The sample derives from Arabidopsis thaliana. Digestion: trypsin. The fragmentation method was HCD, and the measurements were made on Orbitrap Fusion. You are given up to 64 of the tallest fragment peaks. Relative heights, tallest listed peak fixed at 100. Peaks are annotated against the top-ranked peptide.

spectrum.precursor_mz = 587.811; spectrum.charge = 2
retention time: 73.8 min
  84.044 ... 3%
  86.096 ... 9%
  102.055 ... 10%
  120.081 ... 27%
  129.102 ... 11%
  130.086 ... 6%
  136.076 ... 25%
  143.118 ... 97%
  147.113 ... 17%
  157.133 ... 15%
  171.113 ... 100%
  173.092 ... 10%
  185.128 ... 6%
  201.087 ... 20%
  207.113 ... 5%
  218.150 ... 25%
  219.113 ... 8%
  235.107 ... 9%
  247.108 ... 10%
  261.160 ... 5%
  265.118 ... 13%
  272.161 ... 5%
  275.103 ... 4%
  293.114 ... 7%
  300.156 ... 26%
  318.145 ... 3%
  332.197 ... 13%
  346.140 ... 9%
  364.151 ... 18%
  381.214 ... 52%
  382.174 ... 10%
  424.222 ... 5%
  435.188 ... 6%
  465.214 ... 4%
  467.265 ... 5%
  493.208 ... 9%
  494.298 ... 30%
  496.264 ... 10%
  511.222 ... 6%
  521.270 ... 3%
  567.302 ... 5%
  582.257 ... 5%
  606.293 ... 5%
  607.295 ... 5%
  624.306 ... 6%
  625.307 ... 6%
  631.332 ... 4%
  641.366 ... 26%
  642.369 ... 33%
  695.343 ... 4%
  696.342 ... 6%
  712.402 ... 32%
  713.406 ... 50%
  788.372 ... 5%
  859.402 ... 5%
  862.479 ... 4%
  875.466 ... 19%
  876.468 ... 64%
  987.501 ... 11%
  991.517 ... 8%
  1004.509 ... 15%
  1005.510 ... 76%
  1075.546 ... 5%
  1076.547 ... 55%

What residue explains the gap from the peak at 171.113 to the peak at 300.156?
The gap is 129.043, which matches glutamate (E), residue mass 129.043.

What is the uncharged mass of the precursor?
1173.607 Da; that is (m/z − 1.00728) times 2.

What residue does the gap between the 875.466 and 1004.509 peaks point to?
gap=129.043; residue=glutamate (E); residue mass=129.043

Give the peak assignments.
{"y1 +K": 147.11, "y2 +A": 218.15, "y3 +Y": 381.21, "y4 +L": 494.30, "y5 +F": 641.37, "y6 +A": 712.40, "y7 +Y": 875.47, "y8 +E": 1004.51, "y9 +A": 1075.55, "b2 +VA": 171.11, "b3 +E": 300.16, "y1-H2O": 129.10, "y1-NH3": 130.09, "a2": 143.12, "a3": 272.16, "internal AE-CO": 173.09, "internal AE": 201.09, "internal YA-CO": 207.11, "internal AF": 219.11, "internal YA": 235.11, "internal FL": 261.16, "internal EY-CO": 265.12, "internal EY-H2O": 275.10, "internal EY": 293.11, "internal AFL": 332.20, "internal AEY-H2O": 346.14, "internal AEY": 364.15, "internal YAF": 382.17, "internal FLY": 424.22, "internal AEYA": 435.19, "internal EYAF": 511.22, "imm(E-H2O)": 84.04, "imm(L/I)": 86.10, "imm(E)": 102.06, "imm(F)": 120.08, "imm(Y)": 136.08}

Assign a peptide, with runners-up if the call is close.
1) VAEYAFLYAK (confident, 99%)